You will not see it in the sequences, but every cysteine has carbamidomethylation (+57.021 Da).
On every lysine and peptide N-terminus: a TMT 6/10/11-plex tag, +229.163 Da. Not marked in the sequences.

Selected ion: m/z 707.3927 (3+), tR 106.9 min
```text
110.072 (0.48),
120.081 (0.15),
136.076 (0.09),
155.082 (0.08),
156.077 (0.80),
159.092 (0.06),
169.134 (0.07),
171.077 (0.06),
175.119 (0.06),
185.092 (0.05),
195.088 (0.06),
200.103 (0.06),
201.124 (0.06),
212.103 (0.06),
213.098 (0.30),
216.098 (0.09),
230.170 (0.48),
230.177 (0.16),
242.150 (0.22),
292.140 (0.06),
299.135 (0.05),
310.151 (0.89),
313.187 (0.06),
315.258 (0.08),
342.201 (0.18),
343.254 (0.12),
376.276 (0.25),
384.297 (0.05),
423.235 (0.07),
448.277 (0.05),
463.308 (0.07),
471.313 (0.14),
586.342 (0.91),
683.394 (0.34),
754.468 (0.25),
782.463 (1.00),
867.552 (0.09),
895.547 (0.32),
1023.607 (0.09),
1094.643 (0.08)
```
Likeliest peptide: IQDPVLQAVTSQTSLPGH
How sure: near certain, 99%
Calculated mass: 2119.1476 Da
Mass error: +4.1 ppm
Cleavages seen: 12 of 17
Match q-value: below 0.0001
From protein: tRNA (guanine-N(7)-)-methyltransferase (METTL1, Q9UBP6)
Precursor neutral mass: 2119.156 Da
Order taken from the database: V9-S14
Matched peaks: 110.07 (imm. H) | 155.08 (int PG) | 156.08 (y1+) | 195.09 (y2-H2O+) | 200.10 (int QA) | 201.12 (int VT) | 213.10 (y2+) | 216.10 (int SQ) | 230.17 (cleaved tag) | 242.15 (int LQ) | 292.14 (y3-H2O+) | 310.15 (y3+) | 313.19 (int LQA) | 315.26 (a1+) | 343.25 (b1+) | 423.24 (y4+) | 471.31 (b2+) | 586.34 (b3+) | 683.39 (b4+) | 754.47 (a5+) | 782.46 (b5+) | 867.55 (a6+) | 895.55 (b6+) | 1023.61 (b7+) | 1094.64 (b8+)

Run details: Material from Homo sapiens was analysed. Experimental condition: run type: fraction series; material: cells; fraction: 7. Enzyme: trypsin. Tandem mass spectra were obtained on Q Exactive HF by means of HCD fragmentation.